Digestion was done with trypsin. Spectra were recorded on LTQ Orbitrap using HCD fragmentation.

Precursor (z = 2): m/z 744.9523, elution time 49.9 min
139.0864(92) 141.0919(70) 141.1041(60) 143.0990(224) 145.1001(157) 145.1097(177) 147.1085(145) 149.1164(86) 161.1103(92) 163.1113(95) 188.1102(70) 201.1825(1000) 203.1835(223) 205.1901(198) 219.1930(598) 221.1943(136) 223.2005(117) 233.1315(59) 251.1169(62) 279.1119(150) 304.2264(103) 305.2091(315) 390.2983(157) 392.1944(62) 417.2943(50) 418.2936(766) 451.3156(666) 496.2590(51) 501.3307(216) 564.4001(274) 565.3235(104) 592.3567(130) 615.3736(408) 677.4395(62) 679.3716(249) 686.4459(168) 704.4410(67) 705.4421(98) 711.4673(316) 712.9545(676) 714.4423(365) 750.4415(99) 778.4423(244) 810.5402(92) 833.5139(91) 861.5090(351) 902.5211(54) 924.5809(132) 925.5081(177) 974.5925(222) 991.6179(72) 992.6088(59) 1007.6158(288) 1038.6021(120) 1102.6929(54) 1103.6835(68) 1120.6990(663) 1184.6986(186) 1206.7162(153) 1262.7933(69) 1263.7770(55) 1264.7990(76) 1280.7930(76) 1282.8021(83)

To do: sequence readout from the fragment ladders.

The precursor, m/z 744.9523 with charge state 2+, has neutral mass 1487.890 Da.

From a start of water plus a proton (19.018), the y ions read from the C-terminal end:
y1 451.3156: +432.2978 = K(+304.21)
y2 564.4001: +113.0845 = L/I
y3 711.4673: +147.0672 = F
y4 810.5402: +99.0729 = V
y5 924.5809: +114.0407 = N
Taking the last y ion from MH+ leaves 564.32 = a gap, perhaps L/I + M(+15.99), or P + Y, after taking off the terminal +304.21

From the N-terminus, the b series, with one proton (1.007) as its origin:
b1 418.2936: +417.2863 = L/I with the terminal +304.21
b2 565.3235: +147.0299 = M(+15.99)
b3 679.3716: +114.0481 = N
b4 778.4423: +99.0707 = V
b5 925.5081: +147.0658 = F
b6 1038.6021: +113.0940 = L/I
End of the b ladder to MH+ - H2O: 432.28 = K(+304.21)

Record: peptide [iTRAQ8plex]-LM[Oxidation]NVFLK[iTRAQ8plex], matched; mass 1487.900 Da, calculated. The masses do not tell L from I, so that choice is not read from the ladders.

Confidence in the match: 0.99
Annotation: whole tag at 305.21, a1 at 390.30, b1 at 418.29, y1 at 451.32, b2-CH4SO at 501.33, y2 at 564.40, b2 at 565.32, b3-CH4SO at 615.37, b3 at 679.37, y3 at 711.47, precursor-CH4SO++ at 712.95, b4-CH4SO at 714.44, a4 at 750.44, b4 at 778.44, y4 at 810.54, b5-CH4SO at 861.51, y5 at 924.58, b5 at 925.51, b6-CH4SO at 974.59, y6-CH4SO at 1007.62, b6 at 1038.60